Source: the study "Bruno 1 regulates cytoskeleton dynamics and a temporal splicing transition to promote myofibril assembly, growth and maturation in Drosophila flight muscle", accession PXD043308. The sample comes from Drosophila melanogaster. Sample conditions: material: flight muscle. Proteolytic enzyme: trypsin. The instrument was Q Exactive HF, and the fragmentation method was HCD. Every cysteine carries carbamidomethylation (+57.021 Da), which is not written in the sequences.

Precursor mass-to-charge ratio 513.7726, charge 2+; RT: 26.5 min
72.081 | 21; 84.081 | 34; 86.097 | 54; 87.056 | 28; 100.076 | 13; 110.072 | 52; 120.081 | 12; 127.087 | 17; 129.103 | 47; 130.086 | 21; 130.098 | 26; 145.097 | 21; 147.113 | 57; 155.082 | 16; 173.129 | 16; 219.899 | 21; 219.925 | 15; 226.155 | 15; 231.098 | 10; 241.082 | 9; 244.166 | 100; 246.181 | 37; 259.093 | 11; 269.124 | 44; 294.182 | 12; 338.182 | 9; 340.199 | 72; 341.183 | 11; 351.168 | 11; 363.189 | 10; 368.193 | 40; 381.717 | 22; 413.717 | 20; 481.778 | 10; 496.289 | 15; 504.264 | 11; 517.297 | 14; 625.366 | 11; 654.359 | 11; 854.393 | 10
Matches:
1. SLHM[Oxidation]LANPK	99%
Modifications: oxidation on M4
Calculated monoisotopic mass: 1025.5328 Da
Backbone bonds with an ion: 4 of 8
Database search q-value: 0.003
Stretches of unproven order: S1-L2, M4-N7
Labelled peaks:
84.08: immonium K-NH3
86.10: immonium L/I
87.06: immonium N
110.07: immonium H
129.10: y1-H2O
130.09: y1-NH3
147.11: y1
173.13: a2
226.16: y2-H2O
244.17: y2
338.18: b3
340.20: y3-H2O
341.18: y3-NH3
381.72: y7-CH4SO²⁺
413.72: y7²⁺
481.78: precursor-CH4SO²⁺
625.37: y6-CH4SO